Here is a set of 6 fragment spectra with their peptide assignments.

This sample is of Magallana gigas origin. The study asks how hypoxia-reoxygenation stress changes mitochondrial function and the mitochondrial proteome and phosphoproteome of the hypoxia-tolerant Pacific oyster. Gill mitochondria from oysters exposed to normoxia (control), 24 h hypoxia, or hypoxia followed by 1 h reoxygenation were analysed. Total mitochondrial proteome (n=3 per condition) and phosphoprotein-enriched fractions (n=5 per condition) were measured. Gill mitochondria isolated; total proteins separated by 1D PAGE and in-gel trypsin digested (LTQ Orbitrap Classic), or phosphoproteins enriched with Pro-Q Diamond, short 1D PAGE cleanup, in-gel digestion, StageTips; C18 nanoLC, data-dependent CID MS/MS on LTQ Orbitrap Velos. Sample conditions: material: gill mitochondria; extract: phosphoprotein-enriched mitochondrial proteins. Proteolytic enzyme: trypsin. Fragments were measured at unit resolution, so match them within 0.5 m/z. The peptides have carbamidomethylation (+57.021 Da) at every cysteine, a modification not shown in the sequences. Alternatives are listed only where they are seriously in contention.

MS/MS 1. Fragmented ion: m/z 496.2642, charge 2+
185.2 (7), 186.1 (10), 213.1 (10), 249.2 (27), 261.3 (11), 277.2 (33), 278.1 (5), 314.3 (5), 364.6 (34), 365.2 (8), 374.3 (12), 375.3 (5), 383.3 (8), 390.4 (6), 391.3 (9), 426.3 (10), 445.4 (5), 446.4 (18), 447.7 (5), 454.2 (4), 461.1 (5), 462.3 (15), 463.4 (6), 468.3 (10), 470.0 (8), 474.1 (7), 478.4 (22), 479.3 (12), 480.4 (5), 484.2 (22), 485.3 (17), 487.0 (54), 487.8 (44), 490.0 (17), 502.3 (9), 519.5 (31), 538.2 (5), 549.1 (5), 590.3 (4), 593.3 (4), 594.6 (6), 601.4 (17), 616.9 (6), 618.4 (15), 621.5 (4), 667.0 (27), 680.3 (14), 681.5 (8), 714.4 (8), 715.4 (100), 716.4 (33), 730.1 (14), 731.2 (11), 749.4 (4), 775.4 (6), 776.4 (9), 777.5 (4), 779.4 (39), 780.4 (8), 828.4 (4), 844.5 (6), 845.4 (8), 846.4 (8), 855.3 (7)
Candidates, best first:
1. FENVQLNK	very high
Labelled peaks: y6 at 715.4, precursor-H2O++ at 487.0, y6 isotope at 716.4, b2 at 277.2, a2 at 249.2, y5 at 601.4, b5 at 618.4, a4 at 462.3, y3 at 374.3, y2 at 261.3, b3 at 391.3, y4 at 502.3, b6-NH3 at 714.4, b7 at 845.4, y7 at 844.5, a5 at 590.3, b7-NH3 at 828.4

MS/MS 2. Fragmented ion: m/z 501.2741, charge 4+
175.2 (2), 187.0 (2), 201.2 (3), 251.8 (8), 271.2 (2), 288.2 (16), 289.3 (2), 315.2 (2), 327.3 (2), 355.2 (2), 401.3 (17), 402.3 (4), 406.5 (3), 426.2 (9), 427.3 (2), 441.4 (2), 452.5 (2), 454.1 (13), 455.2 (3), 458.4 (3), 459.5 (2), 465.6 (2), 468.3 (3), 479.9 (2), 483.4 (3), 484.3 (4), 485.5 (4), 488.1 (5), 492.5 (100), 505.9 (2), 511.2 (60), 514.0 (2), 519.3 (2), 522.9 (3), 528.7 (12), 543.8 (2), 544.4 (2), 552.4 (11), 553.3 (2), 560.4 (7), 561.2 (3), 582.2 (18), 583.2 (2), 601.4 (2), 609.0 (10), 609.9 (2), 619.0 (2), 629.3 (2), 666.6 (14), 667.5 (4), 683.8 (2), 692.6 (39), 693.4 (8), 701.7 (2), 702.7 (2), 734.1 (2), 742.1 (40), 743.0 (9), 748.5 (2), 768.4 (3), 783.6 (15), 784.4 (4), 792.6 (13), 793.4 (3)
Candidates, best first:
1. EENVKADIFHAFVTLLR	very high
Labelled peaks: y13+++ at 511.2, b13-H2O++ at 742.1, b12-H2O++ at 692.6, b5-H2O or y15+++ at 582.2, y3 at 401.3, y2 at 288.2, y11++ at 666.6, b4-H2O at 454.1, b14-H2O++ at 792.6, y9++ at 552.4, y10++ at 609.0, y4++ at 251.8, y3 isotope at 402.3, y4-H2O at 484.3, b7-H2O at 768.4, b3-H2O at 355.2

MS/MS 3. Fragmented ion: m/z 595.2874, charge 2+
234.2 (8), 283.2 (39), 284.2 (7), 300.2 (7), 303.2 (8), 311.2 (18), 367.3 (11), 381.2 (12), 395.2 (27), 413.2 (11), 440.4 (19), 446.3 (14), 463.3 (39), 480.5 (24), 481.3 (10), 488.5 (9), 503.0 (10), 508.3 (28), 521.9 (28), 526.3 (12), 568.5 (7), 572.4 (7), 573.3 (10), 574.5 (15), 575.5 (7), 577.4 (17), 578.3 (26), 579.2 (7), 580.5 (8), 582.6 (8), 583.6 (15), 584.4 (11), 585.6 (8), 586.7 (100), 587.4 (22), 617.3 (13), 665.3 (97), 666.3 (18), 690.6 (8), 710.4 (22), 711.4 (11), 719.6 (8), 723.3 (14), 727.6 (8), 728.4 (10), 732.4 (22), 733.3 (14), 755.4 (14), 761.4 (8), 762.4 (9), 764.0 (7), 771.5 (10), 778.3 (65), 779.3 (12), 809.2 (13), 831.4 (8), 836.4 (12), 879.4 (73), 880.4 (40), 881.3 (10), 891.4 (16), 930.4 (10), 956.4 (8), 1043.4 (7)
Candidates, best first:
1. FYFDHVFSK	very high
Labelled peaks: precursor-H2O++ at 586.7, y7 at 879.4, y7 isotope at 880.4, a2 at 283.2, y4-NH3 at 463.3, y8++ at 521.9, y6 at 732.4, b5 at 710.4, y7++ at 440.4, b2 at 311.2, y6 isotope at 733.3, y5 at 617.3, y3 at 381.2, b5 isotope at 711.4, b4 at 573.3, b7 at 956.4, y2 at 234.2, y5-H2O++ at 300.2, b8 at 1043.4

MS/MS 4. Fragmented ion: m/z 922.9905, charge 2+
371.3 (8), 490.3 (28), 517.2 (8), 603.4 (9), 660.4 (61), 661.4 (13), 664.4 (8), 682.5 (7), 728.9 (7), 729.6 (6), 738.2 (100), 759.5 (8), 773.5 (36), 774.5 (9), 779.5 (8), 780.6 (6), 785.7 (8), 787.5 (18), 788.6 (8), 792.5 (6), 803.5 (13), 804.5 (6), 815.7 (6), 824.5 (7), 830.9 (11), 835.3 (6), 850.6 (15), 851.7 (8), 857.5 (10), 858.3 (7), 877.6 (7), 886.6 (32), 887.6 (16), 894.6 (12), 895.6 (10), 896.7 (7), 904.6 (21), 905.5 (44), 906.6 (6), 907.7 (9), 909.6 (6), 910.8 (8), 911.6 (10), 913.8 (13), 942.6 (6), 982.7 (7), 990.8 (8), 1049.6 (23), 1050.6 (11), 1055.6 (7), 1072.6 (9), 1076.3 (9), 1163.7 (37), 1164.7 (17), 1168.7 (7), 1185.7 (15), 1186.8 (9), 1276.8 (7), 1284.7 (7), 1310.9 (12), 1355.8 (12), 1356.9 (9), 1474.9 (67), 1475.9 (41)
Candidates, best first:
1. LAGEPTLNYLLGIEEGR	very high
Labelled peaks: y13++ at 738.2, y13 at 1474.9, y6 at 660.4, y13 isotope at 1475.9, y10 at 1163.7, y7 at 773.5, y8 at 886.6, y4 at 490.3, y9 at 1049.6, y10 isotope at 1164.7, y8 isotope at 887.6, b11 at 1185.7, y6 isotope at 661.4, b13 at 1355.8, y9 isotope at 1050.6, y16-H2O++ at 857.5, b11 isotope at 1186.8, b10 at 1072.6, y7 isotope at 774.5, b13 isotope at 1356.9, y5 at 603.4, b8-NH3 at 779.5, b7-H2O at 664.4, b4 at 371.3, y13-H2O++ at 728.9, y11 at 1276.8, b10-NH3 at 1055.6, b11-NH3 at 1168.7, b7 at 682.5, b9-NH3 at 942.6

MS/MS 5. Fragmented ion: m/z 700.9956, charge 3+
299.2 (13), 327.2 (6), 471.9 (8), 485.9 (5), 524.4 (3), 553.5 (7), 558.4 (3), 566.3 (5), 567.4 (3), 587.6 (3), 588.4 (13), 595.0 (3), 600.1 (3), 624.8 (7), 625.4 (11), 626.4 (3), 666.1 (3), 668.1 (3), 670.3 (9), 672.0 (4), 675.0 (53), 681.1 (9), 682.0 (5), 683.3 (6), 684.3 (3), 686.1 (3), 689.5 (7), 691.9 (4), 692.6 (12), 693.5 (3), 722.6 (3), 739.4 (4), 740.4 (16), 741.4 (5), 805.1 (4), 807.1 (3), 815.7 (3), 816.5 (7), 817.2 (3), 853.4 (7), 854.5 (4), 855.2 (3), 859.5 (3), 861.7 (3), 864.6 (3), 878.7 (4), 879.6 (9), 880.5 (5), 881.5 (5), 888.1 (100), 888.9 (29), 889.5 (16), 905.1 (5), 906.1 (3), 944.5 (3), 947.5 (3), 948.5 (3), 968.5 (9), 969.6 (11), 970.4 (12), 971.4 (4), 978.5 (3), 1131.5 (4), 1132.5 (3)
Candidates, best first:
1. YYGSERDVYDLDTLYTK	very high
Labelled peaks: y15++ at 888.1, y6 at 740.4, a2 at 299.2, b8 at 970.4, y16++ at 969.6, y5 at 625.4, y8 at 968.5, b11++ at 681.1, b10++ at 624.8, b2 at 327.2, y9++ at 566.3, y6 isotope at 741.4, y9 at 1131.5, b8 isotope at 971.4, y4 at 524.4, y14++ at 859.5, y5 isotope at 626.4, y9 isotope at 1132.5

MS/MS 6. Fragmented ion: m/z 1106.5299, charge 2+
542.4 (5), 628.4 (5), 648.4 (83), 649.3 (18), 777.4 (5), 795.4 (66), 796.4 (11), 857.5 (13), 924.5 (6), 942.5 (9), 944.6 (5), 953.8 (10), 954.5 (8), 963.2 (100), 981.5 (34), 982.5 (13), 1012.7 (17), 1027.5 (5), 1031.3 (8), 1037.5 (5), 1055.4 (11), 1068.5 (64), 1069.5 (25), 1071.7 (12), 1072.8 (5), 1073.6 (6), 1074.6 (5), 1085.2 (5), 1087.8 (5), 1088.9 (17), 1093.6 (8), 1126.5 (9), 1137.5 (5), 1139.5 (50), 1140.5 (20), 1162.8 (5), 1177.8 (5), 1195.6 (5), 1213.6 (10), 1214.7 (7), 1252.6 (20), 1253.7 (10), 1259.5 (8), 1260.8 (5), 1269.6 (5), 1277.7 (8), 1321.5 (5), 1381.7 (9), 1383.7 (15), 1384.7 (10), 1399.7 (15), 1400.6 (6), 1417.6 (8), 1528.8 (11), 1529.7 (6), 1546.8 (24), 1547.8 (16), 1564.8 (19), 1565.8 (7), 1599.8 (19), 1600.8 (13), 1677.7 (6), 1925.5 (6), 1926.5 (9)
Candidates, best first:
1. STVPDISEMLASWFPSTDTK	very high
Labelled peaks: y17++ at 963.2, y6 at 648.4, y7 at 795.4, y9 at 1068.5, y10 at 1139.5, y8 at 981.5, y9 isotope at 1069.5, b14-H2O at 1546.8, y11 at 1252.6, y10 isotope at 1140.5, y14 at 1599.8, b14 at 1564.8, y6 isotope at 649.3, y18++ at 1012.7, b14-H2O isotope at 1547.8, y12 at 1383.7, b13-H2O at 1399.7, y8 isotope at 982.5, y14 isotope at 1600.8, b10-H2O at 1055.4, y7 isotope at 796.4, y12 isotope at 1384.7, b12-H2O at 1213.6, y11 isotope at 1253.7, b9-H2O at 942.5, b11-H2O at 1126.5, b13 at 1417.6, b12-H2O isotope at 1214.7, b14 isotope at 1565.8, b10 at 1073.6, b13-H2O isotope at 1400.6, y7-H2O at 777.4, b10 isotope at 1074.6